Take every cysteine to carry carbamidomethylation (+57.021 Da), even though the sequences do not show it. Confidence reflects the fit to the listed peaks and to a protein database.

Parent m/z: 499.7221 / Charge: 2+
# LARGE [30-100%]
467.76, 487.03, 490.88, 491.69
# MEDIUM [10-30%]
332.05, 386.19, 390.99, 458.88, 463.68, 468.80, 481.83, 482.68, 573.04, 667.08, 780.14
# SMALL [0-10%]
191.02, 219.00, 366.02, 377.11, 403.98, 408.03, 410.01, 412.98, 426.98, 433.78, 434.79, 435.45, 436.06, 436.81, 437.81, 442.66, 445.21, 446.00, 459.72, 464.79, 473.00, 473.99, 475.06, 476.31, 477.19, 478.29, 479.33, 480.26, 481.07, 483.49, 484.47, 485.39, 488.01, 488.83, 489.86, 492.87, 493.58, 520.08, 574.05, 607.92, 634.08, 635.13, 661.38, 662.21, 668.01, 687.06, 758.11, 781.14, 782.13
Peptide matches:
- MSLM[Oxidation]EPM[Oxidation]K, probability 0.98
Elemental formula: C40H71N9O14S3 | Monoisotopic mass: 997.4283 Da
Labelled peaks: a2 = 191.02, b2 = 219.00, b3 = 332.05, y3 = 390.99, precursor-H2O++ = 490.88, y4 = 520.08, y5 = 667.08, y5 M+1 = 668.01, b6-H2O = 687.06, y6 = 780.14, y6 M+1 = 781.14

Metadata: The enzyme used for digestion was trypsin. Peptide fragmentation: CID. Fragment masses are of low resolution, good to about 0.5 m/z.